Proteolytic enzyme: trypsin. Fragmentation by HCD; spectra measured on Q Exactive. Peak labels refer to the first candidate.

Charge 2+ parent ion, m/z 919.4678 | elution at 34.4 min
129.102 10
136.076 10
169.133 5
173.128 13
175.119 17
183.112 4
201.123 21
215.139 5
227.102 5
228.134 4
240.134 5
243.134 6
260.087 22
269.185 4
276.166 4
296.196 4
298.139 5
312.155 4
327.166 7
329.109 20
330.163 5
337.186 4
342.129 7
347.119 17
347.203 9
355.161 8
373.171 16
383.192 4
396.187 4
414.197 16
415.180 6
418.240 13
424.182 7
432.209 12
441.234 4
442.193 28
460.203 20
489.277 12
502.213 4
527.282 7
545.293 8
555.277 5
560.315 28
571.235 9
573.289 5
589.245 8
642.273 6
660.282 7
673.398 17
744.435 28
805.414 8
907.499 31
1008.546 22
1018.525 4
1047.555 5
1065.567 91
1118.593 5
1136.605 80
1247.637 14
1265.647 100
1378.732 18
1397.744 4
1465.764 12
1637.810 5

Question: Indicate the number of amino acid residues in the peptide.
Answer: Residue count: 19.

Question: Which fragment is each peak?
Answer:
m/z 136.076: imm. Y
m/z 173.128: a2
m/z 175.119: y1
m/z 183.112: b2-H2O
m/z 201.123: b2
m/z 215.139: int. IE-CO
m/z 240.134: b3-H2O
m/z 243.134: int. IE
m/z 260.087: int. SGD
m/z 276.166: y2
m/z 312.155: int. SIE-H2O
m/z 330.163: int. SIE
m/z 347.119: int. SGDS
m/z 347.203: y3
m/z 355.161: b4-H2O
m/z 373.171: b4
m/z 418.240: y4
m/z 432.209: a5
m/z 442.193: b5-H2O
m/z 460.203: b5
m/z 489.277: y5
m/z 545.293: a6
m/z 555.277: b6-H2O
m/z 560.315: y6
m/z 573.289: b6
m/z 673.398: y7
m/z 744.435: y8
m/z 907.499: y9
m/z 1008.546: y10
m/z 1047.555: y11-H2O
m/z 1065.567: y11
m/z 1118.593: y12-H2O
m/z 1136.605: y12
m/z 1247.637: y13-H2O
m/z 1265.647: y13
m/z 1378.732: y14
m/z 1465.764: y15
m/z 1637.810: y17

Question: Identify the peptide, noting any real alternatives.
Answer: ISGDSIEAGTYAIAAAATR
Assignment confidence: 0.99

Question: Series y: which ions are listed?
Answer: y1, y2, y3, y4, y5, y6, y7, y8, y9, y10, y11, y12, y13, y14, y15 and y17.